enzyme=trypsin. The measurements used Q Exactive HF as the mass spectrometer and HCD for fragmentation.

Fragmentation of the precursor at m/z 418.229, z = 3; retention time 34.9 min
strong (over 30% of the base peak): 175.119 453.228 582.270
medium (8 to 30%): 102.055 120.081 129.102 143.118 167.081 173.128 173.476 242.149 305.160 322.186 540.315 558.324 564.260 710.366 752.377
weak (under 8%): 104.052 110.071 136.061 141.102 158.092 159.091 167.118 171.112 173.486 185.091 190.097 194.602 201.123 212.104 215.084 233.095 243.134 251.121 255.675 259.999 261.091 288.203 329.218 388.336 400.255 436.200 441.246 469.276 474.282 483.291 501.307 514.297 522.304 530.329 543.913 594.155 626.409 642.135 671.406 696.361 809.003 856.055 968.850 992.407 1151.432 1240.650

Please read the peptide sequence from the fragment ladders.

Neutral precursor mass: 1251.665 Da, from m/z 418.229 at charge 3+.

The y ladder begins at 19.018 (water plus a proton) and is read from the C-terminus:
y1 175.119: +156.101 = R
y2 322.186: +147.067 = F
y3 453.228: +131.042 = M
y4 582.270: +129.042 = E
y6 752.377: +170.107 = a gap that may be A + V, or G + L/I (this step gives no order)
Subtract the last y ion from the whole peptide (MH+): 500.30 = a gap (residues unknown)

Series: b; read from: N-terminus; start: a proton (1.007):
b? 329.218: +328.211 = a gap (residues unknown)
b? 400.255: +71.037 = A
b? 501.307: +101.052 = T
b? 558.324: +57.017 = G
b? 671.406: +113.082 = L/I

That gives <gap 328.211>ATGLEMFR; these steps do not settle the rest. I and L are not distinguished.

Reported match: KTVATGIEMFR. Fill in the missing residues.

KTV accounts for the 328.211 gap (calc. 328.211).
Whole peptide: calculated 1251.665 Da, measured 1251.665.

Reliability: confident
Peak annotations: imm(E) (102.06) | imm(M) (104.05) | imm(F) (120.08) | VA-CO internal (143.12) | y1-NH3+ (158.09) | VA internal (171.11) | TV-CO internal (173.13) | y1+ (175.12) | TV internal (201.12) | EM-CO internal (233.10) | b5-H2O++ (242.15) | IE internal (243.13) | EM internal (261.09) | y2-NH3+ (305.16) | y2+ (322.19) | b3+ (329.22) | b4+ (400.26) | y3-NH3+ (436.20) | y3+ (453.23) | b5-H2O+ (483.29) | b5+ (501.31) | a6+ (530.33) | b6-H2O+ (540.32) | b6+ (558.32) | y4-H2O+ (564.26) | y4+ (582.27) | b7+ (671.41) | y6+ (752.38)